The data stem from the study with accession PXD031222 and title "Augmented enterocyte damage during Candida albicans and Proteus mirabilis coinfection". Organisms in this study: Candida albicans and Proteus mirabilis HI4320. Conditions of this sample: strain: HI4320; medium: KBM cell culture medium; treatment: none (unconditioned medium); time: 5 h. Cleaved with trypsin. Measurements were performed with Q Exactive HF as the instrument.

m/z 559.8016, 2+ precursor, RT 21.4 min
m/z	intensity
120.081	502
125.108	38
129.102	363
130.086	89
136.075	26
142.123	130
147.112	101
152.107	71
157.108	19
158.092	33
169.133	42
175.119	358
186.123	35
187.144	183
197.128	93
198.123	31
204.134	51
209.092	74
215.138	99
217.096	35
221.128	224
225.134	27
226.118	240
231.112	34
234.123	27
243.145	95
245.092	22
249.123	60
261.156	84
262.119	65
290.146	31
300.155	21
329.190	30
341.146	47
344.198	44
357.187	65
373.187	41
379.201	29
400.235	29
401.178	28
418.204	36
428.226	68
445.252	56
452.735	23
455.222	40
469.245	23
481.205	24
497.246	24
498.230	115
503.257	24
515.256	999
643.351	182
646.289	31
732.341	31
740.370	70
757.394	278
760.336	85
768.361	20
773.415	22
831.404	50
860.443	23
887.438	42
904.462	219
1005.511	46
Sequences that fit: {"LTFNKPQDR": "99%"}
Mods: none
Mass error: +0.6 ppm
Bond coverage: 8 of 8
Source protein: RNA polymerase-associated protein RapA (rapA, B4F2H6)
Measured neutral mass: 1117.589 Da
Residues whose order the peaks leave open: none
Matched peaks: {"y4": 515.256, "imm(F)": 120.081, "y1": 175.119, "y6": 757.394, "int. PQ": 226.118, "y7": 904.462, "a2": 187.144, "y5": 643.351, "y4-NH3": 498.230, "b2": 215.138, "int. NK": 243.145, "b2-H2O": 197.128, "y6-NH3": 740.370, "int. FN": 262.119, "y4-H2O++": 249.123, "int. PQD": 341.146, "y8": 1005.511, "b3-H2O": 344.198, "y7-NH3": 887.438, "y3": 418.204, "y1-NH3": 158.092, "y2": 290.146, "int. PQ-CO": 198.123, "y6++": 379.201, "y3-NH3": 401.178, "int. FN-CO": 234.123, "y8++": 503.257, "y4-H2O": 497.246, "y7++": 452.735, "y1-H2O": 157.108}